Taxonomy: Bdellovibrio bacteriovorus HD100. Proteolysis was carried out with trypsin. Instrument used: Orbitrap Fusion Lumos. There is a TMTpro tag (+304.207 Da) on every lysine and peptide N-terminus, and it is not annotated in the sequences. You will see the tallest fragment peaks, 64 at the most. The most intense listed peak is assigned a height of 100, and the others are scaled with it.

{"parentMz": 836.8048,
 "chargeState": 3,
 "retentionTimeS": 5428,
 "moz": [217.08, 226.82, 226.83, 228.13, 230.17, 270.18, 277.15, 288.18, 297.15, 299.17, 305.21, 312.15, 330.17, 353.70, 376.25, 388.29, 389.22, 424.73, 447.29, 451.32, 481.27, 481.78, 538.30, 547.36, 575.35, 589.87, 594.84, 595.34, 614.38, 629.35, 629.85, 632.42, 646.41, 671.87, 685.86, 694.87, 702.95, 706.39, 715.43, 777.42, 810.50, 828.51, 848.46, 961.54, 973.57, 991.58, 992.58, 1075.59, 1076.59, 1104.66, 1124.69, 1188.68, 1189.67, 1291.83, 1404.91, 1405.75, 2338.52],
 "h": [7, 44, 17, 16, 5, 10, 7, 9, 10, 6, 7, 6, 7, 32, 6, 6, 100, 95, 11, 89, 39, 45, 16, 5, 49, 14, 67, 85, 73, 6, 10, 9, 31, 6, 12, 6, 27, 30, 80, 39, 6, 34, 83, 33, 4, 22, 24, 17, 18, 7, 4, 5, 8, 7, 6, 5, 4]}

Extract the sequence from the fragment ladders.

A neutral mass of 2507.393 Da follows from the precursor at m/z 836.8048 with charge 3+.

y ions: C-terminus first, starting mass water plus a proton (19.018):
y1 451.32: +432.30 = K(+304.21)
y2 614.38: +163.06 = Y
y3 715.43: +101.05 = T
y4 828.51: +113.08 = L/I
y5 991.58: +163.07 = Y
y6 1104.66: +113.08 = L/I
From the final y ion to the whole peptide (MH+): 1403.74 = an unread stretch

Reading from the N-terminal end, the b series starts at a proton (1.007):
b1 376.25: +375.24 = A with the terminal +304.21
b2 447.29: +71.04 = A
b3 575.35: +128.06 = Q
b4 706.39: +131.04 = M
b5 777.42: +71.03 = A
b6 848.46: +71.04 = A
b7 961.54: +113.08 = L/I
b8 1075.59: +114.05 = N
b9 1188.68: +113.09 = L/I

Given the precursor mass, the b ion at 1188.68 and the y ion at 1104.66 break bonds that are 216.07 apart: possibly D + T, or E + S (order not shown)

Combined: AAQMAALNL{216.07}LYLTYK. These steps give only the mass of each gap. Each L may be isoleucine.

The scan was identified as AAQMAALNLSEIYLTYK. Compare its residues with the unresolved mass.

216.07: SE, 216.075 by calculation
Whole peptide: calculated 2507.395 Da, measured 2507.393.

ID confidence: very high, 99%
What each peak is: 217.08 [internal SE] | 228.13 [internal LN] | 277.15 [internal IY] | 299.17 [internal ALN] | 305.21 [whole tag] | 312.15 [internal LSE-H2O] | 330.17 [internal LSE] | 376.25 [b(1)+] | 447.29 [b(2)+] | 451.32 [y(1)+] | 575.35 [b(3)+] | 614.38 [y(2)+] | 706.39 [b(4)+] | 715.43 [y(3)+] | 777.42 [b(5)+] | 810.50 [y(4)-H2O+] | 828.51 [y(4)+] | 848.46 [b(6)+] | 961.54 [b(7)+] | 973.57 [y(5)-H2O+] | 991.58 [y(5)+] | 992.58 [y(5)+ M+1] | 1075.59 [b(8)+] | 1076.59 [b(8)+ M+1] | 1104.66 [y(6)+] | 1188.68 [b(9)+]